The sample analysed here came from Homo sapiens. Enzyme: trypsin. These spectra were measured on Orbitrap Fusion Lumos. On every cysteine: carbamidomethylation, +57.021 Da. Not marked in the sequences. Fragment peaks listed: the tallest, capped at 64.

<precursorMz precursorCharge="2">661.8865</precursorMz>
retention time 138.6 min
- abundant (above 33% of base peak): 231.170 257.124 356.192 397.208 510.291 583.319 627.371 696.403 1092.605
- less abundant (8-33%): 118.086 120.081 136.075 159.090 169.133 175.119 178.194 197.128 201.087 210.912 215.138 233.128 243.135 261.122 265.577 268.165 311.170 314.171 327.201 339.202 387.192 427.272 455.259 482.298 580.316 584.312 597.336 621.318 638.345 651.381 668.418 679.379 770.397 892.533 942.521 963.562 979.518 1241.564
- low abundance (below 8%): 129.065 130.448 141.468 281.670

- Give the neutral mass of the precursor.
  First m/z − 1.00728, then × 2: 1321.758 Da.

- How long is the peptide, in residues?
  13 residues in total.

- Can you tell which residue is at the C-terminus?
  Valine, written V.

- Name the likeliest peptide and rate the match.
  AGQVVQIPVAEIV
Assignment confidence: 99%

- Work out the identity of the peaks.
  118.09 -> y1 +V, 231.17 -> y2 +I, 627.37 -> y6, 129.07 -> b2 +AG, 257.12 -> b3 +Q, 356.19 -> b4 +V, 455.26 -> b5 +V, 583.32 -> b6 +Q, 696.40 -> b7 +I, 963.56 -> b10 +PVA, 1092.61 -> b11 +E, 679.38 -> b7-NH3, 169.13 -> PV-CO internal, 197.13 -> PV internal, 201.09 -> AE internal, 215.14 -> EI-CO internal, 243.14 -> EI internal, 268.17 -> PVA internal, 314.17 -> AEI internal, 327.20 -> QVV internal, 339.20 -> QIP internal, 397.21 -> PVAE internal, 510.29 -> PVAEI internal

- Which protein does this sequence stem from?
  Plasma membrane calcium-transporting ATPase 2 (ATP2B2, Q01814), residues 197 to 209.

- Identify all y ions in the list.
  y1, y2 and y6.

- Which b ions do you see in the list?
  b2, b3, b4, b5, b6, b7, b10 and b11.